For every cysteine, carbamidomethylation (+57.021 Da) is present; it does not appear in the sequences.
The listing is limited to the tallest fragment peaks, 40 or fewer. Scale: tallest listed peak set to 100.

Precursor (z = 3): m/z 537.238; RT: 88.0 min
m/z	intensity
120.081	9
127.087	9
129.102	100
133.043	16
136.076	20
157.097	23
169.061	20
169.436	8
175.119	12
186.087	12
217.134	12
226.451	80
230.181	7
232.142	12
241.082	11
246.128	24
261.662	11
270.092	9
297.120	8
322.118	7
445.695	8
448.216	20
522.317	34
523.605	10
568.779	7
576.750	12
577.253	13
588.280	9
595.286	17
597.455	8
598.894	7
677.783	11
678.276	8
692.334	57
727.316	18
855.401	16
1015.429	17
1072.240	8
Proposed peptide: GVVSDHCYPFSGRE, probability 99%
Mods: only the fixed ones; Chemical formula: C69H100N20O23S; Backbone bonds with an ion: 8 of 13; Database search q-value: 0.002; Protein: Tubulointerstitial nephritis antigen-like (TINAGL1, Q9GZM7); Protein's organism: Homo sapiens
Peak annotations: 129.102 (a2); 692.334 (y6); 157.097 (b2); 136.076 (imm. Y); 448.216 (y4); 727.316 (y12 2+); 595.286 (b6); 1015.429 (b9); 855.401 (y7); 133.043 (imm. C(cam)); 577.253 (y9 2+ M+1); 576.750 (y9 2+); 677.783 (y11 2+); 120.081 (imm. F)

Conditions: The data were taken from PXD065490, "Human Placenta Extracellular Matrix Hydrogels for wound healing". Taxonomy: Homo sapiens. Sample conditions: material: decellularized placental extracellular matrix. Proteins were subjected to digestion with trypsin. Acquired on Orbitrap Exploris 480.